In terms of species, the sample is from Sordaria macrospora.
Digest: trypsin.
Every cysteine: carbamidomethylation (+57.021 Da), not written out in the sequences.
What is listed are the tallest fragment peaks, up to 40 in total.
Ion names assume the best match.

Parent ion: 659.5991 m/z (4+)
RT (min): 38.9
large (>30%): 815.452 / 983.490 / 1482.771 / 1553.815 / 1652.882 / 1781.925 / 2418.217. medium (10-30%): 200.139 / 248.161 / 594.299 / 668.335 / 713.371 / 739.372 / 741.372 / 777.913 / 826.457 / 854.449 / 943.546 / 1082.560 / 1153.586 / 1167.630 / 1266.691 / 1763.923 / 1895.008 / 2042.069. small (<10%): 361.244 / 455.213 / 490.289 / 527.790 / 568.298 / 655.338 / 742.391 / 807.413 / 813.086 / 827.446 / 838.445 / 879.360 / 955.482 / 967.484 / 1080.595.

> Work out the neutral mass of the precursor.
With 1.00728 as the proton mass, (m/z − 1.00728) × 4 = 2634.367 Da.

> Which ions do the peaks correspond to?
200.139 (b2+), 248.161 (y2+), 361.244 (y3+), 455.213 (internal-PVEE), 490.289 (y4+), 568.298 (b10-H2O++), 594.299 (b5+), 655.338 (precursor-NH3++++), 713.371 (a6+), 741.372 (b6+), 815.452 (y7+), 826.457 (a7+), 854.449 (b7+), 943.546 (y8+), 983.490 (b8+), 1080.595 (y9+), 1082.560 (b9+), 1153.586 (b10+), 1167.630 (y10+), 1266.691 (y11+), 1482.771 (y13+), 1553.815 (y14+), 1652.882 (y15+), 1763.923 (y16-H2O+), 1781.925 (y16+), 1895.008 (y17+), 2042.069 (y18+), 2418.217 (y21-H2O+)

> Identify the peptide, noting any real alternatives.
AKQEHFLEVASEVSHKPVEEITK
Match probability: 99%
Other candidates: n/a

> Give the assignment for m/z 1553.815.
You are looking at y14+ at m/z 1553.815, which corresponds to the last 14 residues (ASEVSHKPVEEITK), charge 1+.

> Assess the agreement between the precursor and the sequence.
That is an error of +0.7 ppm, since the calculated m/z is 659.5986.

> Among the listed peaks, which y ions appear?
y2, y3, y4, y7, y8, y9, y10, y11, y13, y14, y15, y16, y17 and y18.

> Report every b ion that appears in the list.
b2, b5, b6, b7, b8, b9 and b10.